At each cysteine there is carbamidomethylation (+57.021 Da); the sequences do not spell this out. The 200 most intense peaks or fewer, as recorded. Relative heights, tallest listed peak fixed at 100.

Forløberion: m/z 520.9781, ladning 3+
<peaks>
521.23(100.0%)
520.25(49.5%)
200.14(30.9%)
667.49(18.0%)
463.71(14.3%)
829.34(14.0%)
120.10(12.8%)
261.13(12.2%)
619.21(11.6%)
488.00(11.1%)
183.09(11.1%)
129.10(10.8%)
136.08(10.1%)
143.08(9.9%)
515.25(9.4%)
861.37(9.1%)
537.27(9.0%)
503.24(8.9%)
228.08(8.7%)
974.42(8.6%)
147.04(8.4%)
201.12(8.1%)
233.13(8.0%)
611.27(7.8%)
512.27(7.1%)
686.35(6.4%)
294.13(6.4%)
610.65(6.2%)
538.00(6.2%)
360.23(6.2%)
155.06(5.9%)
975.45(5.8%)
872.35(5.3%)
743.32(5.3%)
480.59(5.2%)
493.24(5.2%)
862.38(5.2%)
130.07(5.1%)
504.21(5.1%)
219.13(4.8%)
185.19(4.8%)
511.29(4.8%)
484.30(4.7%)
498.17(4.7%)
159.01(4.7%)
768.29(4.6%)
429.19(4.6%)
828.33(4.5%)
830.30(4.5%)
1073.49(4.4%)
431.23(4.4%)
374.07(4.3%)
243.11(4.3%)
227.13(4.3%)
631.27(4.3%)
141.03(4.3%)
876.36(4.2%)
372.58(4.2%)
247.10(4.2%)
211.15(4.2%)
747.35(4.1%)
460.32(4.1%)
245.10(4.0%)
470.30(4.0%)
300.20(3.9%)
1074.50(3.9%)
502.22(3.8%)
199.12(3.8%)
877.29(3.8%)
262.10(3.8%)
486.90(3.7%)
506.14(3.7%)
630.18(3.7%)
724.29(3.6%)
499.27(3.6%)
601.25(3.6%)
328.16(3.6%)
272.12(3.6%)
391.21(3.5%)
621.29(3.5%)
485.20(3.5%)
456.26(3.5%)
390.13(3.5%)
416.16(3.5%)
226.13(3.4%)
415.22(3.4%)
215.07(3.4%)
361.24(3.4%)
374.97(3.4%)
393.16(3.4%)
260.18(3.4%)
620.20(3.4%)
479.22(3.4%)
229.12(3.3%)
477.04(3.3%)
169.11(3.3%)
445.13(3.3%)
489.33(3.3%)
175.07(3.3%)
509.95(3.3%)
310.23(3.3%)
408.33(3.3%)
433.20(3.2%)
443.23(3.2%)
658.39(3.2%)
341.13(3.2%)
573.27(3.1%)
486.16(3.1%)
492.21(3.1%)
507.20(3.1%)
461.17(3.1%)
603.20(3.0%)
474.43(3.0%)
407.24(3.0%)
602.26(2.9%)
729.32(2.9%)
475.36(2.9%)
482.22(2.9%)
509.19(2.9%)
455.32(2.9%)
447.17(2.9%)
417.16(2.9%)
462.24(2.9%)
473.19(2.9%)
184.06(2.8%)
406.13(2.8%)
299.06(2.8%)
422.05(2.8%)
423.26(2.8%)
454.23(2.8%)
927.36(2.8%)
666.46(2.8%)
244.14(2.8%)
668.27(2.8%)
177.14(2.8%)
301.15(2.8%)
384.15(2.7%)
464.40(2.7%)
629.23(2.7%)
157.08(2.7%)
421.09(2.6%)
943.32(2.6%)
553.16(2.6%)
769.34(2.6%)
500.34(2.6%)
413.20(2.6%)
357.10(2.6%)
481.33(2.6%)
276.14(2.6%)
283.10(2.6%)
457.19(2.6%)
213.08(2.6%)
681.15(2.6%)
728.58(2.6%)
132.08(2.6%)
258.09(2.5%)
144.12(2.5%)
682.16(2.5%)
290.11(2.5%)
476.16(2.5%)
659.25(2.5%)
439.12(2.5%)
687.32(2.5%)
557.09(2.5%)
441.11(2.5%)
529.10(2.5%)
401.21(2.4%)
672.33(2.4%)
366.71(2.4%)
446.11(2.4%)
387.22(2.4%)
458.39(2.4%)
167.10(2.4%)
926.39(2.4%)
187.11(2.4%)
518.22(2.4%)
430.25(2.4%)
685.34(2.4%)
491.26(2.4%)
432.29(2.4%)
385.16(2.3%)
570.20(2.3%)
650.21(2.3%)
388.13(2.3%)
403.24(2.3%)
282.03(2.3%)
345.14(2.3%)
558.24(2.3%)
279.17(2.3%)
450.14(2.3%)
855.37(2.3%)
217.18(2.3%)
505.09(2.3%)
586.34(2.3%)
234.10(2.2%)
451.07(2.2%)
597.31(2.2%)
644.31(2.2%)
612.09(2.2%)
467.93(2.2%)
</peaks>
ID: NILFVINKPEVFK
Estimated confidence: almost certain, 99%
Modifications: none; Molecular formula: C76H121N17O18; Calculated monoisotopic mass: 1559.9076 Da; Error: +3.1 ppm; Share of listed intensity explained: 19%; Backbone bonds with an ion: 10 of 12; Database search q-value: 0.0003; Protein match: NAC-A/B domain-containing protein (A0A913XP15); Residues: 95-107; Organism: Exaiptasia diaphana; Measured neutral mass: 1559.912 Da
Fragment assignments: 147.04: y1 | 294.13: y2 | 393.16: y3 | 619.21: y5 | 747.35: y6 | 374.07: y6++ | 861.37: y7 | 431.23: y7++ | 974.42: y8 | 488.00: y8++ | 1073.49: y9 | 537.27: y9++ | 667.49: y11++ | 228.08: b2 | 341.13: b3 | 570.20: b5-NH3 | 200.14: a2 | 515.25: p-H2O+++ | 120.10: immonium F | 620.20: y5 13C | 862.38: y7 13C | 975.45: y8 13C

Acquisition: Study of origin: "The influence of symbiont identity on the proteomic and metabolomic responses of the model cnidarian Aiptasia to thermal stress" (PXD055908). Taxonomy: Exaiptasia diaphana. Recorded for this sample: material: host tissue fraction (symbionts removed). The proteins underwent trypsin digestion. Instrument = Orbitrap Fusion Lumos; fragmentation = HCD. Fragment tolerance: 0.5 m/z.